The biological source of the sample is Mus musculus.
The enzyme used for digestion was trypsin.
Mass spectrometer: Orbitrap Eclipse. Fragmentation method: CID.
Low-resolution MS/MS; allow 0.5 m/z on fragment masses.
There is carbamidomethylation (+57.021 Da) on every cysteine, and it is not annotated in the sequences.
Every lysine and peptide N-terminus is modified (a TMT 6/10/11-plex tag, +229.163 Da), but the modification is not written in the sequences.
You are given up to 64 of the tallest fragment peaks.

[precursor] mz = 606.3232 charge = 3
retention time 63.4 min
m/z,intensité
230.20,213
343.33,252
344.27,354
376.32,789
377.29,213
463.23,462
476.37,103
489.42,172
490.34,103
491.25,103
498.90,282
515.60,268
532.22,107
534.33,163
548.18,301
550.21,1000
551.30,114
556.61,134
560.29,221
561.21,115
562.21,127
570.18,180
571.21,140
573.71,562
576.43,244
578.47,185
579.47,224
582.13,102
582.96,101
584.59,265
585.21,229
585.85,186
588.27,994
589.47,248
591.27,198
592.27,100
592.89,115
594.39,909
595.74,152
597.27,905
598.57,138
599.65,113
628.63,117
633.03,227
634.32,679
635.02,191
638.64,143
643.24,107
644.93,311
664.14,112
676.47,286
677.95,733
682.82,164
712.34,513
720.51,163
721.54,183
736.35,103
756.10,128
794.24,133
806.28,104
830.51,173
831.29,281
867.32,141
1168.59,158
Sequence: VFPYMEGDVSSK 0.99
Calculated mass: 1815.9483 Da
Precursor error: -0.3 ppm
Intensity explained: 33%
Residues whose order the peaks leave open: V1-F2, P3-Y4, G7-D8
Annotated peaks: y1 (376.32) | y1 M+1 (377.29) | y2 (463.23) | b2 (476.37) | b6++ (498.90) | y3-H2O or y8-H2O++ (532.22) | y3 (550.21) | y3 M+1 (551.30) | b9++ (634.32) | b10++ (677.95) | b11-H2O++ (712.34) | b11++ (721.54) | b4 (736.35) | b5 (867.32) | b8 (1168.59)